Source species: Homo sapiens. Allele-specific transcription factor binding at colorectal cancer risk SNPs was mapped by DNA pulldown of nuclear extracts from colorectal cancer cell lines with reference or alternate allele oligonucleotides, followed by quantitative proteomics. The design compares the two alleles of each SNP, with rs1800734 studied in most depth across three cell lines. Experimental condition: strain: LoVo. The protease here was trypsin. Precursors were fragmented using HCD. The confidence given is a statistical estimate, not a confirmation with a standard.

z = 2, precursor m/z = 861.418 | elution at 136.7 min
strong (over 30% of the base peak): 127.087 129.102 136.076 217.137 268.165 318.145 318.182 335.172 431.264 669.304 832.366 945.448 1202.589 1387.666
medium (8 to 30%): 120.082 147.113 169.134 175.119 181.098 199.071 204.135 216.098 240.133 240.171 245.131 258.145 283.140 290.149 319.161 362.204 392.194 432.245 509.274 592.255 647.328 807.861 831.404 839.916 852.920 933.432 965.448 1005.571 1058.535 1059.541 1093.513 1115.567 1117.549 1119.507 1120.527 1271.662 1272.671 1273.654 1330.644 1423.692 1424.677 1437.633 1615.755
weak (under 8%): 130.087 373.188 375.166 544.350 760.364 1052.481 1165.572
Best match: (carb)-YKGQSGIIYC(cam)FSQK (confidence 98%)
Modifications: carbamylation on the N-terminus and carbamidomethylation on C10
Calculated monoisotopic mass: 1720.8243 Da
Explained intensity: 53%
Protein match: ATP-dependent DNA helicase Q1 (RECQL, P46063)
Protein positions: 312-325
Species: Homo sapiens
Observed mass: 1720.821 Da
Matched peaks: 120.08 (immonium F); 129.10 (y1-H2O); 130.09 (y1-NH3); 136.08 (immonium Y); 147.11 (y1); 216.10 (internal QS); 258.15 (y2-NH3); 318.15 (b2-NH3); 335.17 (b2); 362.20 (y3); 375.17 (b3-NH3); 392.19 (b3); 509.27 (y4); 669.30 (y5); 760.36 (b7-NH3); 832.37 (y6); 945.45 (y7); 1058.54 (y8); 1059.54 (y8 iso1); 1115.57 (y9); 1202.59 (y10); 1330.64 (y11); 1387.67 (y12)